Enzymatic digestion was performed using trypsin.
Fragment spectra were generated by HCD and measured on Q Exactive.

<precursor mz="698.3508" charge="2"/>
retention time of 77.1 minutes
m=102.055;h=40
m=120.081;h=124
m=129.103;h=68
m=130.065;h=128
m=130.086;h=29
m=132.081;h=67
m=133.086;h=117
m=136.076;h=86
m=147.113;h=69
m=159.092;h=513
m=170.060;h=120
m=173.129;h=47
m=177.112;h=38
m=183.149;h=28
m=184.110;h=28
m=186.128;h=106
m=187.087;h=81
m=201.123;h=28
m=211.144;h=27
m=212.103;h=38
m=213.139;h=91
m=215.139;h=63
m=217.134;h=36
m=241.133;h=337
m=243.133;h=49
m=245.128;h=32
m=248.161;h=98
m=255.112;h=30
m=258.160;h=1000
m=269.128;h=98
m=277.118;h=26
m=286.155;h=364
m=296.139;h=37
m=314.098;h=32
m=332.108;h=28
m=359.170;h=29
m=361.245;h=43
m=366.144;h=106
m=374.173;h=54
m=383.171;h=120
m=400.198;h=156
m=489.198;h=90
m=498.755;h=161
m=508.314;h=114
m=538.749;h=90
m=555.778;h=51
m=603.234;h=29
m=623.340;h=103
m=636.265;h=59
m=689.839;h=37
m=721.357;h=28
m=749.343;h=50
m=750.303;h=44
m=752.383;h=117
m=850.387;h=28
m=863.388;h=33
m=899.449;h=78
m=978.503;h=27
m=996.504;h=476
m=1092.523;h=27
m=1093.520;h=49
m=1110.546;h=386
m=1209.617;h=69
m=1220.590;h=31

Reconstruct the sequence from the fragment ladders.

The precursor appears at m/z 698.3508 with charge 2+; its neutral mass is 1394.687 Da.

y series | from C-terminus | start H2O + H+ (19.018):
y1 147.113: +128.095 = K
y2 248.161: +101.048 = T
y3 361.245: +113.084 = L/I
y4 508.314: +147.069 = F
y5 623.340: +115.026 = D
y6 752.383: +129.043 = E
y7 899.449: +147.066 = F
y8 996.504: +97.055 = P
y9 1110.546: +114.042 = N
y10 1209.617: +99.071 = V
From the final y ion to the whole peptide (MH+): 186.08 = W

b series, reading in from the N-terminus, initial value a proton (1.007):
b2 286.155: +285.148 = maybe E + R, or V + W; order not shown
b3 400.198: +114.043 = N

Assigned peptide WVNPFEDFLTK, theoretical mass 1394.687 Da. Caveat: nothing in these steps tells L from I.

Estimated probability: 99%
Annotated peaks: 102.055 [Imm-E]; 120.081 [Imm-F]; 129.103 [y1-H2O]; 130.086 [y1-NH3]; 147.113 [y1]; 159.092 [Imm-W]; 184.110 [int(NP-CO)]; 212.103 [int(NP)]; 215.139 [int(LT)]; 217.134 [int(PF-CO)]; 245.128 [int(PF)]; 248.161 [y2]; 258.160 [a2]; 277.118 [int(FE)]; 286.155 [b2]; 359.170 [int(NPF)]; 361.245 [y3]; 374.173 [int(PFE)]; 383.171 [b3-NH3]; 400.198 [b3]; 489.198 [int(PFED)]; 498.755 [y8(2+)]; 508.314 [y4]; 555.778 [y9(2+)]; 623.340 [y5]; 636.265 [int(PFEDF)]; 689.839 [parent-NH3(2+)]; 752.383 [y6]; 899.449 [y7]; 996.504 [y8]; 1093.520 [y9-NH3]; 1110.546 [y9]; 1209.617 [y10]